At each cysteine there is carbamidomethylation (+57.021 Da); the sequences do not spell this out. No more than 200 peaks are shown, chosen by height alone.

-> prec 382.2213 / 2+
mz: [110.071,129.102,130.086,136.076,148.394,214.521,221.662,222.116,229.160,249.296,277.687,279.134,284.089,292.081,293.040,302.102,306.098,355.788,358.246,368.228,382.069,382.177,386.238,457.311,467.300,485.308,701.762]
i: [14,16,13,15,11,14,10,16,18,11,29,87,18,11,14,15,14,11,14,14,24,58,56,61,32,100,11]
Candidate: none found
Measured neutral mass: 762.428 Da

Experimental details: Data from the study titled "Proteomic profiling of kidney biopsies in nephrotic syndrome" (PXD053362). The sample was obtained from Homo sapiens. Sample conditions: material: laser-microdissected kidney biopsy tissue (FFPE); clinical group: idiopathic nephrotic syndrome. Peptides were generated by digestion with trypsin. Recorded with HCD fragmentation (instrument: Orbitrap Exploris 480).